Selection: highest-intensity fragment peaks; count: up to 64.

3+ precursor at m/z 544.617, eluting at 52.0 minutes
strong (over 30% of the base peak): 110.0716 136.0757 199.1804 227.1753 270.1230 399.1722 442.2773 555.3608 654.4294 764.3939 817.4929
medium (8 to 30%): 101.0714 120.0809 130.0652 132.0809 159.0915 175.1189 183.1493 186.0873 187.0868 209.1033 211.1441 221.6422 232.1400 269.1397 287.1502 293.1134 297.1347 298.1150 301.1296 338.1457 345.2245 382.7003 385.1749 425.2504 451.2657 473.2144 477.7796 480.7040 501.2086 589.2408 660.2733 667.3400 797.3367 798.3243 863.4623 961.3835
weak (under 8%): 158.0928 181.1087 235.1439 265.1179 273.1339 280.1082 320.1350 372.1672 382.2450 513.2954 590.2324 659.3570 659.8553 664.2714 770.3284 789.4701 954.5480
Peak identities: {"y1": 175.12, "y2": 232.14, "y3": 345.22, "y4": 442.28, "y4++": 221.64, "y5": 555.36, "y6": 654.43, "y7": 817.49, "y8": 954.55, "y8++": 477.78, "y9++": 513.30, "y11++": 659.36, "y1-NH3": 158.09, "y4-NH3": 425.25, "b2-H2O": 297.13, "b2-NH3": 298.12, "b4-H2O": 589.24, "b5-H2O": 660.27, "b6-H2O": 797.34, "b6-NH3": 798.32, "b6-H2O++": 399.17, "b7-NH3": 961.38, "b7-H2O++": 480.70, "a1": 101.07, "a2": 287.15, "int(AH-CO)": 181.11, "int(LP-CO)": 183.15, "int(AH)": 209.10, "int(LP)": 211.14, "int(YE-CO)": 265.12, "int(HY-CO)": 273.13, "int(YE)": 293.11, "int(HY)": 301.13, "int(EAH-H2O)": 320.14, "int(EAH)": 338.15, "int(AHY)": 372.17, "int(YEAH)": 501.21, "imm(H)": 110.07, "imm(Y)": 136.08, "imm(W)": 159.09, "y11++ 13C": 659.86}
Hits:
1. QWYEAHYVLPLGR (prob. 99%)
Molecular formula: C78H110N20O19
Calculated mass: 1630.8256 Da
Organism: Drosophila melanogaster

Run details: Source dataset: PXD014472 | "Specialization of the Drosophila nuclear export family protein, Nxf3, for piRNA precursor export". Sampled organism(s): Drosophila melanogaster. Experimental condition: strain: w1118; material: ovary; genotype: wild type (control); time: 3-5 days old; treatment: Nxf3 immunoprecipitation; extract: anti-Nxf3 immunoprecipitate, on-bead trypsin digest. Protein digestion was performed with trypsin. Instrument and fragmentation method: Q Exactive HF, HCD.